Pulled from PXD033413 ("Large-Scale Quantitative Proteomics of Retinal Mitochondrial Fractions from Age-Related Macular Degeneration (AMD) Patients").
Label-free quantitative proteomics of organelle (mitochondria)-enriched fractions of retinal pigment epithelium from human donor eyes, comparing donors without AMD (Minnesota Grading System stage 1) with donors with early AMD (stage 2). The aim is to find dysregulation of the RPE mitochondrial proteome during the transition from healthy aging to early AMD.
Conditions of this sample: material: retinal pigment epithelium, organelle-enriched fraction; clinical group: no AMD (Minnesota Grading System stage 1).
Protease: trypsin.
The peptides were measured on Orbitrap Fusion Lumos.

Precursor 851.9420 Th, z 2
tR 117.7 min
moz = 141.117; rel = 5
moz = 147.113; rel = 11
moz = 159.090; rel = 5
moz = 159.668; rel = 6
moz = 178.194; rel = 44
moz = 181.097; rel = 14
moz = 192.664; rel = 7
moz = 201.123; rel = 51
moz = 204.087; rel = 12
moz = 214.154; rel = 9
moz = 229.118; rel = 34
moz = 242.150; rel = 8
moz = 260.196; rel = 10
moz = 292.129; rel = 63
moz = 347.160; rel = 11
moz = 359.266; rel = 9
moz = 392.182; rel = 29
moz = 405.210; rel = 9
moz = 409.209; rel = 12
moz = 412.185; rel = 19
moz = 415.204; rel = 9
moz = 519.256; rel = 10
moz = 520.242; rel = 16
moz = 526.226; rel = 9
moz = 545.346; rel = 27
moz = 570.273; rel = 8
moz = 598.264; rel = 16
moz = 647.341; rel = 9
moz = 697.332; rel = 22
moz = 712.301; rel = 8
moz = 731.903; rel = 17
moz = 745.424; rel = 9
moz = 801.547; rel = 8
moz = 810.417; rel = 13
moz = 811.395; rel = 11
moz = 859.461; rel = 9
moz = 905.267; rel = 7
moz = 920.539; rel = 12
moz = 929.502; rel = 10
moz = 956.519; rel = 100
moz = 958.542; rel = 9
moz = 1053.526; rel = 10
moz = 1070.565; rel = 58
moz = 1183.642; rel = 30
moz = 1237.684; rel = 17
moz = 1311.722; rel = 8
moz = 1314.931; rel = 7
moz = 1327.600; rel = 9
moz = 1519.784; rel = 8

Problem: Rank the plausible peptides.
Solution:
1. DLYQLNPNAEWVIK (prob. 99%)

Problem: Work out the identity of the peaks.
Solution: 147.113 -> y(1); 260.196 -> y(2); 359.266 -> y(3); 545.346 -> y(4); 745.424 -> y(6); 859.461 -> y(7); 956.519 -> y(8); 1070.565 -> y(9); 1183.642 -> y(10); 1311.722 -> y(11); 229.118 -> b(2); 392.182 -> b(3); 520.242 -> b(4); 1053.526 -> y(9)-NH3; 647.341 -> y(11)-H2O²⁺; 1327.600 -> b(11)-NH3; 201.123 -> a(2); 214.154 -> QL-CO internal; 242.150 -> QL internal; 292.129 -> YQ internal; 405.210 -> LYQ internal; 412.185 -> PNAE internal; 519.256 -> YQLN internal; 598.264 -> PNAEW internal; 697.332 -> PNAEWV internal; 159.090 -> imm W